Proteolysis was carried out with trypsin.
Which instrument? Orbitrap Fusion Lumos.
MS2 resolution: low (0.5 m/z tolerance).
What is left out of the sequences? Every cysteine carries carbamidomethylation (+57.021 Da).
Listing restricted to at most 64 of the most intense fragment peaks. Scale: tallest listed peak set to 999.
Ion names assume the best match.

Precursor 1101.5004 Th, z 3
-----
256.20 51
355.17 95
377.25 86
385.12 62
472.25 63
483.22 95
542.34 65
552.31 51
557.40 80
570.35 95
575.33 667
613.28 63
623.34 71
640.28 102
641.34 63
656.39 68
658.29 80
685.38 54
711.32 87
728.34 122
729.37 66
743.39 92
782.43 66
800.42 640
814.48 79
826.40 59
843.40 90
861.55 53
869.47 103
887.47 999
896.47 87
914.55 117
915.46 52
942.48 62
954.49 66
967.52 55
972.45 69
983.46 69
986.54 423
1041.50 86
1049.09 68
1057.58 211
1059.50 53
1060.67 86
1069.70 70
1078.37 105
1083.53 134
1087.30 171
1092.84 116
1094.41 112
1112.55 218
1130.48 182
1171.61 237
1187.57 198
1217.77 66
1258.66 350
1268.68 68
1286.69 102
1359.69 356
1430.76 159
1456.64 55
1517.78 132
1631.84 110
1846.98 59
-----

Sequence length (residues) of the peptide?
It contains 34 residues.

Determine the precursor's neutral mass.
Taking the proton mass 1.00728 off the m/z and then multiplying by 3 gives 3301.479 Da.

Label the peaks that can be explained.
  377.25 y3 +TEK
  575.33 y5 +PT
  800.42 y7 +PQ
  887.47 y8 +S
  986.54 y9 +V
  1057.58 y10 +A
  1171.61 y11 +N
  1258.66 y12 +S
  1359.69 y13 +T
  1430.76 y14 +A
  1517.78 y15 +S
  1631.84 y16 +N
  1846.98 y18 +SQ
  1087.30 y22(2+)
  658.29 b7
  972.45 b10 +ADQ
  1059.50 b11 +S
  1130.48 b12 +A
  1456.64 b16
  557.40 y5-H2O
  685.38 y6-H2O
  782.43 y7-H2O
  869.47 y8-H2O
  256.20 b3-H2O
  385.12 b4-H2O
  472.25 b5-H2O
  640.28 b7-H2O
  711.32 b8-H2O
  826.40 b9-H2O
  954.49 b10-H2O
  1041.50 b11-H2O
  1112.55 b12-H2O

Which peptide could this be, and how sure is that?
1. DASESPAADQSAPASASQNSATSNAVSPQPTTEK [0.99]

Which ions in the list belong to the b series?
b7, b10, b11, b12 and b16.